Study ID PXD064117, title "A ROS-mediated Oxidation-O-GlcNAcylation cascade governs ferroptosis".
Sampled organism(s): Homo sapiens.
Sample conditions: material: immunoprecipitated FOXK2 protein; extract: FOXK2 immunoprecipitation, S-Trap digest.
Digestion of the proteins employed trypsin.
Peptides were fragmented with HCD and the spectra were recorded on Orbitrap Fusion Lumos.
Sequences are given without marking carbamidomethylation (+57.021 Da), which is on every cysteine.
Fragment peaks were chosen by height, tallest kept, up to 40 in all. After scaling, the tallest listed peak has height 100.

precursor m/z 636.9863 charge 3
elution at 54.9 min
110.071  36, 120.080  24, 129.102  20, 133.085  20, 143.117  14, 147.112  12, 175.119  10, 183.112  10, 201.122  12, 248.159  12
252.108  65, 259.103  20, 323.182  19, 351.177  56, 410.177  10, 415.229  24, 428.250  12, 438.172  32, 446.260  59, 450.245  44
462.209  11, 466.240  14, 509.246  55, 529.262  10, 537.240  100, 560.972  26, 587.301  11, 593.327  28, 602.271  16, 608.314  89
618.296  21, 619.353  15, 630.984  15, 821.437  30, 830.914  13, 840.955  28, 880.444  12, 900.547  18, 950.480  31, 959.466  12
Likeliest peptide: [+27.9949]-KDEKTDTLEDLFPTTK 55%; or none of these 45%
Identified fragments: 446.260 y4, 950.480 y8, 821.437 y7, 593.327 y5, 120.080 imm(F), 129.102 a1, 602.271 b10++, 630.984 parent-H2O+++, 428.250 y4-H2O, 147.112 y1, 959.466 b8, 248.159 y2, 529.262 b4